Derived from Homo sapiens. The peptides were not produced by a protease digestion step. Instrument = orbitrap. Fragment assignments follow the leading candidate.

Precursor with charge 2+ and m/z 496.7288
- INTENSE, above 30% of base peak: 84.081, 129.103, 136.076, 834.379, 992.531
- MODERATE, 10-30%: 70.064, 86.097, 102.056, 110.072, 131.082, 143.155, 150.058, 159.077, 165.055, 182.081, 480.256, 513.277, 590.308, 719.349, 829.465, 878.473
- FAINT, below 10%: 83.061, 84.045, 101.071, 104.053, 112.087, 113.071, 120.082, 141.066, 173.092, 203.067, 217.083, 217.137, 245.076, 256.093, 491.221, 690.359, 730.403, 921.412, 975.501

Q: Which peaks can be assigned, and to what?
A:
m/z 150.058: y1 +M
m/z 590.308: y5
m/z 719.349: y6 +E
m/z 834.379: y7 +D
m/z 921.412: y8 +S
m/z 159.077: b2 +AS
m/z 141.066: b2-H2O
m/z 256.093: b3-H2O
m/z 131.082: a2
m/z 84.045: immonium E-H2O
m/z 101.071: immonium Q
m/z 102.056: immonium E
m/z 104.053: immonium M
m/z 112.087: immonium R-NH3

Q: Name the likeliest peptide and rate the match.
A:
* ASDEGRVQM | 0.99

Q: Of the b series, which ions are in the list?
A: b2.

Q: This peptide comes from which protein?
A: Inositol hexakisphosphate and diphosphoinositol-pentakisphosphate kinase 1 (PPIP5K1, Q6PFW1), residues 576 to 584 (shared; other genes: 1).

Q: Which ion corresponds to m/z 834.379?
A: mz=834.379; ion=y7; description=the last 7 residues (DEGRVQM), charge 1+